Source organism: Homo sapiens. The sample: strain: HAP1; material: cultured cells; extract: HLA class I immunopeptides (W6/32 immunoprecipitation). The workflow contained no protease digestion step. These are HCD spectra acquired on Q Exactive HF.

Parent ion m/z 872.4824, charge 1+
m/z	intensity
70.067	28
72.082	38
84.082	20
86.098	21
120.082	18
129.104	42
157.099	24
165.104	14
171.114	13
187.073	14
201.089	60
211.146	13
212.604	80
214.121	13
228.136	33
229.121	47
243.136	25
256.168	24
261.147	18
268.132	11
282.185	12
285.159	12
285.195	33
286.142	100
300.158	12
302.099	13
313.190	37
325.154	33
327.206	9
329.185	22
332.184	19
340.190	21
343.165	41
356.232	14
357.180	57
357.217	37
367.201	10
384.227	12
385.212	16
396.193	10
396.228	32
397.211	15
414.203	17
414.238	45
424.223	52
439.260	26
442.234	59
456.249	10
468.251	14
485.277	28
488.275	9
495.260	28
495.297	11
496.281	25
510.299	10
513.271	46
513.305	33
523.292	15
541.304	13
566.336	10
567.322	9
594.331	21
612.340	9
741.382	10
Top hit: VEGVGVAEL (prob. 99%)
Modifications: none
Formula: C38H65N9O14
Theoretical neutral mass: 871.4651 Da
Intensity explained: 51%
Bonds covered: 7 of 8
Protein match: Actin-related protein 2 (ACTR2, P61160)
Protein's organism: Homo sapiens
Residues whose order the peaks leave open: V1-E2
Annotated peaks:
  72.082 immonium V
  86.098 immonium L/I
  214.121 int. GVG
  228.136 int. GVA
  229.121 b2
  243.136 y2-18
  256.168 int. VGV
  261.147 y2
  286.142 b3
  300.158 int. VAE
  313.190 int. GVGV
  327.206 int. VGVA
  332.184 y3
  343.165 int. EGVG
  357.180 int. GVAE
  357.217 a4
  367.201 b4-18
  385.212 b4
  414.238 a5
  424.223 b5-18
  442.234 b5
  488.275 y5
  513.305 a6
  523.292 b6-18
  541.304 b6
  594.331 b7-18
  612.340 b7
  741.382 b8